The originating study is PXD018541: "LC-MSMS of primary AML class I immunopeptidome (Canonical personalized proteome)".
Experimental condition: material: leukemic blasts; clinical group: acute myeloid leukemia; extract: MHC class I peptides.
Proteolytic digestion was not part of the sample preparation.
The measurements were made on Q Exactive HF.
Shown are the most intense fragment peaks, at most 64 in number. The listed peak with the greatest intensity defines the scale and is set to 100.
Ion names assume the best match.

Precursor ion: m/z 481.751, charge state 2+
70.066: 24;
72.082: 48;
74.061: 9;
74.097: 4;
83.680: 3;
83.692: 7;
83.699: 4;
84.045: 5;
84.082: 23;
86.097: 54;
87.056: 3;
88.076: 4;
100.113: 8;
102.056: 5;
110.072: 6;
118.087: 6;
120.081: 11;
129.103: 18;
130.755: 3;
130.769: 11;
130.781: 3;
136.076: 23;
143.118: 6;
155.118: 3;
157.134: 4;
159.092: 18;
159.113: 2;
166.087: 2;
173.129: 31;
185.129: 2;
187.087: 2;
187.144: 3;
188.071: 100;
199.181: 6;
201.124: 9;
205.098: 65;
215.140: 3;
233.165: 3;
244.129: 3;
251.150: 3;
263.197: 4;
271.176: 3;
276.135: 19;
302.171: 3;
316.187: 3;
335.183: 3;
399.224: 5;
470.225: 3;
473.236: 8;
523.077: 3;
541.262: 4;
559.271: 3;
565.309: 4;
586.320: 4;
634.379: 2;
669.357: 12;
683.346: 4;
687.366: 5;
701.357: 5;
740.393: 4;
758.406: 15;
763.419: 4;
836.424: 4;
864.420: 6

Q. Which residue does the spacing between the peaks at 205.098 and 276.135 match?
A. Gap of 71.037 observed, consistent with residue mass 71.037 for alanine (A).

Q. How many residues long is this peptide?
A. Peptide length = 9 residues.

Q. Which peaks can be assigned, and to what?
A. imm. T (74.06); imm. K-NH3 (84.08); imm. L/I (86.10); imm. W (159.09); y1-H2O (187.09); y1 (205.10); b3 (271.18); y2 (276.14); b7-H2O²⁺ (335.18); b5 (473.24); b6 (586.32); b7-H2O (669.36); b7 (687.37); b8-H2O (740.39); b8 (758.41)

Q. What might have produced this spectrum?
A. KAASDLTAW
Conf.: 0.99

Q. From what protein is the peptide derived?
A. Islet cell autoantigen 1 (ICA1, Q05084), residues 447 to 455.

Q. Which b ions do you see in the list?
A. b3, b5, b6, b7 and b8.

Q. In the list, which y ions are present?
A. y1 and y2.

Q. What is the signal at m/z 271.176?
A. The m/z 271.176 peak is b3, meaning the first 3 residues (KAA), charge 1+.